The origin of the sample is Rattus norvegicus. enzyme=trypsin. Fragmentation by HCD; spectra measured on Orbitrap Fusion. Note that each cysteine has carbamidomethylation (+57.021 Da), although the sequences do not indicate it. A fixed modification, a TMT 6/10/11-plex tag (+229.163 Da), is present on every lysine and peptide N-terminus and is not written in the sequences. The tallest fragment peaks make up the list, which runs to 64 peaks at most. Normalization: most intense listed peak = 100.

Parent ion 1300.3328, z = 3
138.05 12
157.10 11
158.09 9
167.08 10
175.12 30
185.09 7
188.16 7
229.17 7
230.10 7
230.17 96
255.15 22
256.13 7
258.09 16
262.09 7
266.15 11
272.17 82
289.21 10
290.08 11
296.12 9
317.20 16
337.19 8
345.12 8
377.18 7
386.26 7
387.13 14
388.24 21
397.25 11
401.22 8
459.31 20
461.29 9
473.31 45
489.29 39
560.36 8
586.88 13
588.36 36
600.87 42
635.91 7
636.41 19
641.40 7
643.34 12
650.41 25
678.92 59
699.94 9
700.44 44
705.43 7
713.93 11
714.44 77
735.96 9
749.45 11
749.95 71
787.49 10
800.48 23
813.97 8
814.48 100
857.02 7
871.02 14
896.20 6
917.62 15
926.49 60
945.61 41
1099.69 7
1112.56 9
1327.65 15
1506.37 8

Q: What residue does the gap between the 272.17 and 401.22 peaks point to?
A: The gap equals 129.05 and corresponds to glutamate (E), which has a residue mass of 129.04.

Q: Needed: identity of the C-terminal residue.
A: It is arginine (R).

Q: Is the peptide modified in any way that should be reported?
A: No, none.

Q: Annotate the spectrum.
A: y1 +R = 175.12, y2 +P = 272.17, y3 +E = 401.22, y5 +LE = 643.34, y8 +PSV = 926.49, y10 +GE = 1112.56, y12 +NT = 1327.65, b1 +S = 317.20, b2 +A = 388.24, b3 +T = 489.29, b4 +V = 588.36, b5 +K = 945.61, b5^2+ = 473.31, b7 +PG = 1099.69, b8^2+ +T = 600.87, b9^2+ +V = 650.41, b10^2+ +G = 678.92, b11^2+ +A = 714.44, b12^2+ +A = 749.95, b13^2+ +E = 814.48, b14^2+ +L = 871.02, y1-17 = 158.09, y2-17 = 255.15, b9-18^2+ = 641.40, b11-18^2+ = 705.43, a1 = 289.21, a3 = 461.29, a4 = 560.36, a5 = 917.62, VG internal = 157.10, SP-18 internal = 167.08, SP internal = 185.09, PC-28 internal = 230.10, PGT internal = 256.13, PC internal = 258.09, CE-28 internal = 262.09, CE internal = 290.08, SPC internal = 345.12, PCE internal = 387.13, LVSP internal = 397.25, cleaved tag = 230.17

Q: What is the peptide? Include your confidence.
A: SATVKPGTVGAAELVSPCESGDNTGEPSVLEEPR, 0.99

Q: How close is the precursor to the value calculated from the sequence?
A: Since the calculated m/z is 1300.3297, the error works out to +2.4 ppm.

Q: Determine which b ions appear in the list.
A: b1, b2, b3, b4, b5, b7, b8, b9, b10, b11, b12, b13 and b14.